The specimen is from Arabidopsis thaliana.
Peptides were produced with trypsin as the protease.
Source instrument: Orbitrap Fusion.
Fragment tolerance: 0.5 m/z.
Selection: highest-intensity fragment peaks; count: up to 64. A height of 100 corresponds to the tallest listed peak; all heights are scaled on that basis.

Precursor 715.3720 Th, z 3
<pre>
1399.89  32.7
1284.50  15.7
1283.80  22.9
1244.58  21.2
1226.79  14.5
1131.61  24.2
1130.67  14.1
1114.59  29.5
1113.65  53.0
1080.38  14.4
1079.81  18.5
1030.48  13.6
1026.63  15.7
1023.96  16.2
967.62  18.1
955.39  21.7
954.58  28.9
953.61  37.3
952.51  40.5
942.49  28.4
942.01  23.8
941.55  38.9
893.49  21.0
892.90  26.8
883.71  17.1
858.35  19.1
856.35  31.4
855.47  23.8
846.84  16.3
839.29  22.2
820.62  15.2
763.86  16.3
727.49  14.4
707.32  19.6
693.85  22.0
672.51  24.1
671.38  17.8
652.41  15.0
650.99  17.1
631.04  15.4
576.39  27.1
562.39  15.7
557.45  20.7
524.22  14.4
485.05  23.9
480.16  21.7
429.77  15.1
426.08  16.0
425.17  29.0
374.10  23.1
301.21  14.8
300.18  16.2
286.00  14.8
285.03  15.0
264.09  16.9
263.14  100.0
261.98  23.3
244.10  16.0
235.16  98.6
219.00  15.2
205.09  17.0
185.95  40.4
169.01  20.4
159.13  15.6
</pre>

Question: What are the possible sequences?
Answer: VYVGQAQDGISAVK[Carbamidomethyl]FVYDK 90%

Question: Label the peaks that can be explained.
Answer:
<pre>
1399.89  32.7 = unassigned
1284.50  15.7 = unassigned
1283.80  22.9 = y11
1244.58  21.2 = unassigned
1226.79  14.5 = y10
1131.61  24.2 = unassigned
1130.67  14.1 = unassigned
1114.59  29.5 = y9 isotope
1113.65  53.0 = y9
1080.38  14.4 = unassigned
1079.81  18.5 = unassigned
1030.48  13.6 = unassigned
1026.63  15.7 = y8
1023.96  16.2 = unassigned
967.62  18.1 = unassigned
955.39  21.7 = unassigned
954.58  28.9 = unassigned
953.61  37.3 = unassigned
952.51  40.5 = unassigned
942.49  28.4 = unassigned
942.01  23.8 = unassigned
941.55  38.9 = y17²⁺
893.49  21.0 = unassigned
892.90  26.8 = unassigned
883.71  17.1 = unassigned
858.35  19.1 = unassigned
856.35  31.4 = y6
855.47  23.8 = unassigned
846.84  16.3 = unassigned
839.29  22.2 = unassigned
820.62  15.2 = unassigned
763.86  16.3 = y13²⁺
727.49  14.4 = unassigned
707.32  19.6 = unassigned
693.85  22.0 = unassigned
672.51  24.1 = unassigned
671.38  17.8 = y5
652.41  15.0 = unassigned
650.99  17.1 = unassigned
631.04  15.4 = unassigned
576.39  27.1 = unassigned
562.39  15.7 = unassigned
557.45  20.7 = y9²⁺
524.22  14.4 = y4
485.05  23.9 = unassigned
480.16  21.7 = unassigned
429.77  15.1 = unassigned
426.08  16.0 = unassigned
425.17  29.0 = y3
374.10  23.1 = unassigned
301.21  14.8 = unassigned
300.18  16.2 = unassigned
286.00  14.8 = unassigned
285.03  15.0 = unassigned
264.09  16.9 = unassigned
263.14  100.0 = b2
261.98  23.3 = y2
244.10  16.0 = y2-H2O
235.16  98.6 = a2
219.00  15.2 = unassigned
205.09  17.0 = unassigned
185.95  40.4 = unassigned
169.01  20.4 = unassigned
159.13  15.6 = unassigned
</pre>

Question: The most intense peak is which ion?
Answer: The signal at m/z 263.14 corresponds to b2, namely the first 2 residues (VY), charge 1+.